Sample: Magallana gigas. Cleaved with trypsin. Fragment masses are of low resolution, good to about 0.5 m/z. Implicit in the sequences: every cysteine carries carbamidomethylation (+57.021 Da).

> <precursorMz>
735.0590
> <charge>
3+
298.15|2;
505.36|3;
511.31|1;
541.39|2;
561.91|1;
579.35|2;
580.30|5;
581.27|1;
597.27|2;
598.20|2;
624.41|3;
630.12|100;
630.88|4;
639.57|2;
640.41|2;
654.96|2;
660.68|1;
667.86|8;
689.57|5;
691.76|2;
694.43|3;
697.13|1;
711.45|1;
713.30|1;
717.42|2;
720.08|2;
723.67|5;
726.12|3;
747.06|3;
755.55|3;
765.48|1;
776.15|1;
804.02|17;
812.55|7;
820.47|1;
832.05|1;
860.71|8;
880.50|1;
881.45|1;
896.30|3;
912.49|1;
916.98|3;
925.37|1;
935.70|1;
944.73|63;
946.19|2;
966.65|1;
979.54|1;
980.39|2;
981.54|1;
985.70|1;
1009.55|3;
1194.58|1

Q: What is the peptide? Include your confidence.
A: DSLPAINDVRLPFANPPNPR
Reliability: high

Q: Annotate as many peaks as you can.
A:
mz,ion
505.36,y9^2
541.39,b10^2
580.30,y5
581.27,y5 13C
630.12,y17^3
667.86,y18^3
689.57,y12^2
720.08,b13^2
755.55,b14^2
812.55,b15^2
860.71,y15^2
896.30,y16^2
944.73,y17^2
1009.55,y9

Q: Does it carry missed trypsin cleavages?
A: The enzyme failed to cut after R10, giving a count of 1.

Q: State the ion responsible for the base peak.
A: The ion y17^3 gives the peak at m/z 630.12; it corresponds to the last 17 residues (PAINDVRLPFANPPNPR), charge 3+.

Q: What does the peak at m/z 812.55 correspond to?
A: Assignment for m/z 812.55: b15^2, i.e. the first 15 residues (DSLPAINDVRLPFAN), charge 2+.